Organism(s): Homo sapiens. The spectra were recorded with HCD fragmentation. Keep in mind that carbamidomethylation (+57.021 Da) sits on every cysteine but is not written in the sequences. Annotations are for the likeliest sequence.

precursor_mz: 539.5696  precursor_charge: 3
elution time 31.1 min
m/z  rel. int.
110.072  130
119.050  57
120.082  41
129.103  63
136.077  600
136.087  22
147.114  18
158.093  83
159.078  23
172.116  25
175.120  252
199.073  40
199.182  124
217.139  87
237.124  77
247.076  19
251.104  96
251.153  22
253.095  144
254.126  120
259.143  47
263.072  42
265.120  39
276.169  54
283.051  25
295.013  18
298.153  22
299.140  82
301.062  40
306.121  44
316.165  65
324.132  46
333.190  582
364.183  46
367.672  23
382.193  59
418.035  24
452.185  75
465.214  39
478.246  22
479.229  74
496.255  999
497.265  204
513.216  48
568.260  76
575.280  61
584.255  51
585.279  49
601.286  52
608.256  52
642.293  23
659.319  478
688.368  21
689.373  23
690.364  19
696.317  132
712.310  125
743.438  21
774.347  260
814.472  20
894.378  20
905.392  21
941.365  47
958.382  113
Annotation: 110.072 = imm. H, 136.077 = imm. Y, 158.093 = y1-NH3, 159.078 = int. GT, 175.120 = y1, 247.076 = int. MD, 251.153 = int. IH, 253.095 = int. HD, 259.143 = y2-NH3, 276.169 = y2, 316.165 = y3-NH3, 324.132 = int. HDA, 333.190 = y3, 478.246 = y4-H2O, 479.229 = y4-NH3, 496.255 = y4, 513.216 = b4, 584.255 = b5, 642.293 = y5-NH3, 659.319 = y5, 712.310 = b6, 774.347 = y6, 894.378 = b8-CH4SO, 905.392 = y7, 958.382 = b8
First choice: M[+15.9949]IHDAQMDYYGTR
Match confidence: about even, 60%
Alternative assignments: MIHDAQM[+15.9949]DYYGTR [less likely, 35%]
Taxon: Homo sapiens; Observed mass: 1615.687 Da